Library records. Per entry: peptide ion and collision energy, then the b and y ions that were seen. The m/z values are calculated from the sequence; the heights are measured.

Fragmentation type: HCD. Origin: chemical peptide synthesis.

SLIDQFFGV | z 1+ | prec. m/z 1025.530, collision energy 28
704.361  100 [b6]
201.123  71 [b2]
314.207  55 [b3]
557.293  54 [b5]
429.234  42 [b4]
322.176  28 [y3]
851.430  23 [b7]
597.303  21 [y5]
469.245  20 [y4]

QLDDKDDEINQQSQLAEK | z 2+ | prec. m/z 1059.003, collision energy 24
1045.527  100 [y9]
347.193  67 [y3]
938.432  67 [y16^2+]
675.367  33 [y6]
803.426  33 [y7]
823.405  33 [y14^2+]
880.919  33 [y15^2+]
1158.611  33 [y10]
1287.654  33 [y11]

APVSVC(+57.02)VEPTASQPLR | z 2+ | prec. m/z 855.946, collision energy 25
869.484  100 [y8]
1257.626  83 [y11]
998.527  57 [y9]
1097.595  33 [y10]
1443.726  29 [y13]
842.408  28 [b8]
385.256  20 [y3]
820.427  20 [y15^2+]
1356.694  18 [y12]
169.097  17 [b2]
268.166  17 [b3]
454.266  17 [b5]
713.365  16 [b7]
355.198  13 [b4]
614.297  13 [b6]
600.346  7 [y5]
1542.794  7 [y14]
175.119  6 [y1]
671.383  5 [y6]
1326.636  5 [b13]
513.314  4 [y4]
629.316  4 [y11^2+]
772.431  4 [y7]
722.367  3 [y13^2+]
1040.508  3 [b10]
1111.545  3 [b11]
771.901  2 [y14^2+]

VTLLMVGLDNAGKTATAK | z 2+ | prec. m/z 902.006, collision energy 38
1146.611  100 [y12]
201.123  59 [b2]
314.207  51 [b3]
1245.680  49 [y13]
427.292  41 [b4]
861.479  39 [y9]
676.399  37 [y7]
491.282  32 [y5]
976.506  32 [y10]
1376.720  29 [y14]
747.436  27 [y8]
545.299  24 [y11^2+]
147.113  22 [y1]
319.198  22 [y3]
218.150  17 [y2]
390.235  17 [y4]
619.377  17 [y6]
558.332  15 [b5]
1089.590  15 [y11]
573.809  12 [y12^2+]
623.344  7 [y13^2+]
1489.804  5 [y15]

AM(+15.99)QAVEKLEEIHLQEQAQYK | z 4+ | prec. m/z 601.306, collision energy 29
728.715  100 [y18^3+]
686.029  74 [y17^3+]
219.080  43 [b2]
629.333  43 [y10^2+]
758.376  40 [y12^2+]
814.918  38 [y13^2+]
766.373  32 [y6]
777.727  28 [y19^3+]
310.176  25 [y2]
894.432  25 [y7]
662.349  23 [y16^3+]
1007.516  23 [y8]
572.791  21 [y9^2+]
147.113  19 [y1]
347.138  19 [b3]
586.312  19 [y14^3+]
943.486  19 [y15^2+]
878.965  17 [y14^2+]
637.330  15 [y5]
693.854  15 [y11^2+]
509.272  13 [y4]
418.175  9 [b4]
993.021  9 [y16^2+]
438.235  8 [y3]
504.261  8 [y8^2+]
517.244  8 [b5]
774.381  8 [b7]
698.350  6 [b12^2+]
1028.539  6 [y17^2+]
1144.575  6 [y9]
543.614  4 [y13^3+]
947.472  4 [b16^2+]

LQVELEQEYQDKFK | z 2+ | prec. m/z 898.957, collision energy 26
242.150  100 [b2]
778.386  75 [y12^2+]
1214.569  50 [y9]
1327.653  38 [y10]
341.218  31 [b3]
470.261  31 [b4]
1085.526  31 [y8]
422.276  25 [y3]
828.425  25 [y6]
842.415  25 [y13^2+]
957.468  25 [y7]
1456.695  25 [y11]
1555.764  25 [y12]
294.181  19 [y2]
728.851  19 [y11^2+]
537.303  12 [y4]
583.345  12 [b5]
665.362  12 [y5]
712.388  12 [b6]
969.489  12 [b8]
147.113  6 [y1]
664.330  6 [y10^2+]

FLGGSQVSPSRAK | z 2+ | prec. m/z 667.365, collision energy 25
537.289  100 [y11^2+]
645.368  100 [y6]
1073.570  75 [y11]
558.336  50 [y5]
593.831  25 [y12^2+]
744.436  25 [y7]

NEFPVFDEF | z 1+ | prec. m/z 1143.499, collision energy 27
753.345  100 [y6]
391.161  42 [b3]
900.414  26 [y7]
244.093  20 [b2]
557.224  13 [y4]
587.282  12 [b5]
488.214  11 [b4]
734.351  8 [b6]
978.420  6 [b8]
295.129  4 [y2]
410.156  2 [y3]
849.378  2 [b7]
656.293  1 [y5]

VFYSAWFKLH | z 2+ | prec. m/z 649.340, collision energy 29
156.077  100 [y1]
526.272  40 [y8^2+]
247.144  39 [b2]
888.473  36 [y7]
1051.536  30 [y8]
730.404  28 [y5]
599.806  23 [y9^2+]
269.161  17 [y2]
544.324  17 [y4]
1142.603  13 [b9]
397.256  12 [y3]
801.441  10 [y6]